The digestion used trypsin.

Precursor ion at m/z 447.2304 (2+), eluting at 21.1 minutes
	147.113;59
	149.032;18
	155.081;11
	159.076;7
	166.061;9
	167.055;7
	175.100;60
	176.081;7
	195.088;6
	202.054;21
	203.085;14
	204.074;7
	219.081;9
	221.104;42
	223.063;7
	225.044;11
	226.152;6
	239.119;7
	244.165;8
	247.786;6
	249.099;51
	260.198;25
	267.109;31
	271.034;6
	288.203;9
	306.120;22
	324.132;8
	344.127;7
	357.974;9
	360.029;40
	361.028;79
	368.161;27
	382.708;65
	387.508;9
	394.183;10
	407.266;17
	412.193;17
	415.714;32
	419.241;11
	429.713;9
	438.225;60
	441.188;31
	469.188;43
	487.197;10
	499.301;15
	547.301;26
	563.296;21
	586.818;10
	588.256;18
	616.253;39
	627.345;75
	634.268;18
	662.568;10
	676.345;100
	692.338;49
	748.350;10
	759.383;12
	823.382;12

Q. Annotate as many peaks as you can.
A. 147.113 y1 | 260.198 y2 | 407.266 y3 | 627.345 y5 | 382.708 y6(2+) | 267.109 b2 | 324.132 b3 | 487.197 b4 | 634.268 b5 | 249.099 b2-18 | 306.120 b3-18 | 469.188 b4-18 | 616.253 b5-18 | 438.225 precursor-18(2+) | 368.161 internal GYF

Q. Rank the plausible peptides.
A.
1) EHGYFLK	confident

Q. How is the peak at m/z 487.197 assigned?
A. You are looking at b4 at m/z 487.197, which corresponds to the first 4 residues (EHGY), charge 1+.

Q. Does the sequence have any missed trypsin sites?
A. The peptide contains none.

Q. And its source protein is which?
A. Probable alpha,alpha-trehalose-phosphate synthase [UDP-forming] 7 (TPS7, Q9LMI0), residues 651 to 657.